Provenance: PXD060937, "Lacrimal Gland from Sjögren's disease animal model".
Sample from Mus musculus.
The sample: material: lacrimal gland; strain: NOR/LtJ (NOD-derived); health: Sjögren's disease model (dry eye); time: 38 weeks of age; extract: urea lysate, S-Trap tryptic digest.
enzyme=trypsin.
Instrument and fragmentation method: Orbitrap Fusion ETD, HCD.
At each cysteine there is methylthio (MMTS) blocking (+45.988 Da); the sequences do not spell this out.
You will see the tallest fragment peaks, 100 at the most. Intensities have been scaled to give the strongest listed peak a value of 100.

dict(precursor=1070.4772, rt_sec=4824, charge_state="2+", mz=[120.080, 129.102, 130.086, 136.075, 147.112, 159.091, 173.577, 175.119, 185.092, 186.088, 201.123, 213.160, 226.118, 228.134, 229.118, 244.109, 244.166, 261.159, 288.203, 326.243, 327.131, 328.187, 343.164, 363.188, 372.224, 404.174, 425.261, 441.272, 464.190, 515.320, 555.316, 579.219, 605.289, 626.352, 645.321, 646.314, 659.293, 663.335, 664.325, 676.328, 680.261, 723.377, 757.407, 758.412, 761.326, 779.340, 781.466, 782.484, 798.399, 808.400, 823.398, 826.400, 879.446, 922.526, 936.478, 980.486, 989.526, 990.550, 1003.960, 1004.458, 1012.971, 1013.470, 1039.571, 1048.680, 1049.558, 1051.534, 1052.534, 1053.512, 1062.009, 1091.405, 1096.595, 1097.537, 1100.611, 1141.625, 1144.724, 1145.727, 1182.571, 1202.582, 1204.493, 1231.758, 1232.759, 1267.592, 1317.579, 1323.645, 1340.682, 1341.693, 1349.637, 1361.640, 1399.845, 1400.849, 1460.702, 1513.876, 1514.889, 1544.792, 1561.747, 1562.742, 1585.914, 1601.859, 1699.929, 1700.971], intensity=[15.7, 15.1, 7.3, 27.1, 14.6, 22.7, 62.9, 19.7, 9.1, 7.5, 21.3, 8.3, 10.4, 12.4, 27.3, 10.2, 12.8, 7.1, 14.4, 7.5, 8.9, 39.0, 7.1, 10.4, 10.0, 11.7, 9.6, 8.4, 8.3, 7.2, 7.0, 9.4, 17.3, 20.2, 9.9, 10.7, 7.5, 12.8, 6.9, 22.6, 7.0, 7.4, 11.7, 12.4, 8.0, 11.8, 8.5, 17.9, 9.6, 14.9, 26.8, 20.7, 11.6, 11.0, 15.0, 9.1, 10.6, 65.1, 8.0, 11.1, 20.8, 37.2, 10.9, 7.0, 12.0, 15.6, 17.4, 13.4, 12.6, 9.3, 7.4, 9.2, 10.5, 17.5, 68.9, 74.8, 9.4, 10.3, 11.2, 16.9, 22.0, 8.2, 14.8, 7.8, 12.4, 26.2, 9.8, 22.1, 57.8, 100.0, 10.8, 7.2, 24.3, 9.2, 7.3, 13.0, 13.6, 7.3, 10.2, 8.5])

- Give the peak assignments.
  120.080 immonium F, 129.102 y1-H2O, 130.086 y1-NH3, 136.075 immonium Y, 147.112 y1, 185.092 a2, 327.131 b3, 363.188 y3, 464.190 internal PNDH, 579.219 b5, 605.289 y5, 659.293 b11(2+), 676.328 y6, 680.261 b6, 761.326 b7-H2O, 779.340 b7, 823.398 y7, 936.478 y8, 1003.960 y17-H2O(2+), 1004.458 y17-NH3(2+), 1012.971 y17(2+), 1013.470 y17(2+)+i, 1049.558 y9, 1091.405 b9, 1204.493 b10, 1317.579 b11, 1361.640 y11, 1460.702 y12, 1561.747 y13, 1562.742 y13+i

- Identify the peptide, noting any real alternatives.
    DPNDHTVCYLLFANQSEK [99%]
Further peaks fit a co-eluting peptide: DIVINANPASPPLSLLVLHR [z=2] - 175.119 y1, 229.118 b2, 328.187 b3, 425.261 y3, 441.272 b4, 555.316 b5, 626.352 b6, 1144.724 y10, 1231.758 y11, 1399.845 y13